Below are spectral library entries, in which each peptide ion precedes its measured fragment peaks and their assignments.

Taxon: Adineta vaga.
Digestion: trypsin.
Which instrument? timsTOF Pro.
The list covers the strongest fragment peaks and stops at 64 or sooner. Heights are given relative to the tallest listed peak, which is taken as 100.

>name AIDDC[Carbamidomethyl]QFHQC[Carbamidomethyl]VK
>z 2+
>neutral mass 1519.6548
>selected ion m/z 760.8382
# Mass,int,annotation
243.110,22,
255.115,12,
328.198,9,
385.711,9,
404.123,8,int. DC[Carbamidomethyl]Q
406.209,20,y3
430.217,10,
494.205,9,b8^2
517.247,10,y4-17
534.273,66,y4
535.269,9,
536.264,8,
553.751,14,y8^2
554.250,25,
575.214,11,b5
592.233,8,
593.239,12,
610.783,8,
611.262,38,y9^2
616.297,10,
624.274,10,
632.336,17,
642.297,9,
647.810,10,
656.846,11,
660.260,16,y10-17^2
668.775,100,y10^2
671.331,79,y5
690.812,10,
712.882,11,
725.305,9,y11^2
725.818,16,
738.302,11,
739.388,8,
740.321,11,
751.384,23,
752.323,26,precursor-17^2
753.839,17,
753.877,33,
754.357,13,
762.867,21,
803.277,14,
818.400,34,y6
849.402,10,
850.340,17,b7
906.411,35,
907.412,36,
913.973,10,
929.429,13,y7-17
946.444,15,y7
959.410,11,a8
987.392,18,b8
994.497,9,
1037.451,24,
1038.448,28,
1107.487,11,
1115.460,15,b9
1165.514,14,
1166.512,25,
1221.530,11,y9
1263.666,10,
1275.494,10,b10
1336.533,22,y10
1337.552,25,
Reliability: confident